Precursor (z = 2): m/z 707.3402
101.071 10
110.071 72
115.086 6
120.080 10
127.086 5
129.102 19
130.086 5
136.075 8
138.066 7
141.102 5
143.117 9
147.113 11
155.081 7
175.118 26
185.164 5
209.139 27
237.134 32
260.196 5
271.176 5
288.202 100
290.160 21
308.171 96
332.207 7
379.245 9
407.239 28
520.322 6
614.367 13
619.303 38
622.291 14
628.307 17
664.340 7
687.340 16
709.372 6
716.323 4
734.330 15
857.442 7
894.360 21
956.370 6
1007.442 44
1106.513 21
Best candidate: AVHVLC[Carbamidomethyl]N[Deamidated]SEDIR (confidence 99%)
Mods: carbamidomethylation on C6 and deamidation on N7
Calculated mass: 1412.6718 Da
Error: -4.2 ppm
Cleavages seen: 8 of 11
Precursor neutral mass: 1412.666 Da
Peak assignments:
imm H: 110.07
a2: 143.12
y1: 175.12
VH-CO internal: 209.14
VH internal: 237.13
y2-NH3: 271.18
y2: 288.20
b3-H2O: 290.16
b3: 308.17
a4: 379.25
b4: 407.24
b5: 520.32
y5: 619.30
y10++: 622.29
y6-H2O: 716.32
y6: 734.33
y7: 894.36
y8: 1007.44
y9: 1106.51

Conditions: This sample is of Homo sapiens origin. Sample details: run type: fraction series; strain: MHCC97H; material: cells; health: hepatocellular carcinoma; method: Q Exactive, data-dependent LC-MS/MS. Fragmentation = HCD.